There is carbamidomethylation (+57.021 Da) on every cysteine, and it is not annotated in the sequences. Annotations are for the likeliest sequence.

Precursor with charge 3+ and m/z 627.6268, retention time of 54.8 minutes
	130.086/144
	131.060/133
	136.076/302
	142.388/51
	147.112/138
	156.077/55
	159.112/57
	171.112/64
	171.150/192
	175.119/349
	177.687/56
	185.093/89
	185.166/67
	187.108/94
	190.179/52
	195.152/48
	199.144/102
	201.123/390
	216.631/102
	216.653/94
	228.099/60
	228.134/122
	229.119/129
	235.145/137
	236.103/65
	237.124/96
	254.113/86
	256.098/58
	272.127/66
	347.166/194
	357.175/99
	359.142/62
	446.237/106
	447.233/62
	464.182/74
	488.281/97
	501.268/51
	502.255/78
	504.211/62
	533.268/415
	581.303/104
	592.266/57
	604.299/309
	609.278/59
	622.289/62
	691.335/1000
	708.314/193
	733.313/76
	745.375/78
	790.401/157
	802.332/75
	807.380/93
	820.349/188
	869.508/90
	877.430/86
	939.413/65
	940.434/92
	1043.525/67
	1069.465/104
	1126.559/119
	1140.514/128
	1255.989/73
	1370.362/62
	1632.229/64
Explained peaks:
175.119  y1
347.166  y3
446.237  y4
533.268  y5
604.299  y6
691.335  y7
790.401  y8
877.430  y9
229.119  b2
357.175  b3
504.211  b4
733.313  b6
820.349  b7
1043.525  y11-H2O
802.332  b7-H2O
940.434  b9-CH4SO
201.123  a2
159.112  internal SV-CO
185.093  internal SP
187.108  internal SV
464.182  internal M(+15.99)TQS
Sequence: DIQM(+15.99)TQSPSSVSASVGDR
How sure: 99%
PTMs: oxidation on M4
Molecular formula: C74H125N23O32S
Intensity explained: 51%
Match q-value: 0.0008

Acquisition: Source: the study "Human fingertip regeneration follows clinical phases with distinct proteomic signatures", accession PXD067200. The sample was prepared from Homo sapiens. Sample conditions: material: wound fluid; clinical group: fingertip amputation wound; treatment: silicone finger cap. The enzyme used for digestion was trypsin. Source instrument: Q Exactive HF.